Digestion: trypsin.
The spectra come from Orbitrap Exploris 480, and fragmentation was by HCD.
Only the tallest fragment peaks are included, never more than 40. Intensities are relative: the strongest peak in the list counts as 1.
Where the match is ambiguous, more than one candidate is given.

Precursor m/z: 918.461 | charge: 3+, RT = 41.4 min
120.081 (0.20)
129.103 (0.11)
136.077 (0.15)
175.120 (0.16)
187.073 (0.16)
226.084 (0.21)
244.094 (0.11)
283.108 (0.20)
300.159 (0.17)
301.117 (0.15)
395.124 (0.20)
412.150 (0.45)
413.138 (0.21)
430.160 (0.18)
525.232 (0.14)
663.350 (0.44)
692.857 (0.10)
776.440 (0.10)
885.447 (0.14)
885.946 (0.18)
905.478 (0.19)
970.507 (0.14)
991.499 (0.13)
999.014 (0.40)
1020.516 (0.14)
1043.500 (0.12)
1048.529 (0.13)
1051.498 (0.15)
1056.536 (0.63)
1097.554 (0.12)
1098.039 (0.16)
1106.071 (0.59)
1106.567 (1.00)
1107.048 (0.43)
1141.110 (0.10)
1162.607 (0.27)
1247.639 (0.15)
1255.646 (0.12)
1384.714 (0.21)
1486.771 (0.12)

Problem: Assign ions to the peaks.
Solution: immonium Y 136.077, y1 175.120, int. GE 187.073, b2-H2O 226.084, b2 244.094, b3-H2O 283.108, int. GEI 300.159, b3 301.117, b4-H2O 412.150, b4-NH3 413.138, b4 430.160, b5-H2O 525.232, y5 663.350, y11^2 692.857, y6 776.440, y15^2 885.447, y15^2+i 885.946, y7 905.478, y17^2 970.507, y18^2 999.014, y8 1020.516, y19^2 1056.536, y20-NH3^2 1097.554, y20^2 1106.071, y20^2+i 1106.567, y21^2 1162.607, y10 1247.639, y23^2 1255.646, y11 1384.714

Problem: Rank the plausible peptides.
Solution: ENGEIVDGGLGNLTHNLDELPYIDR - 0.99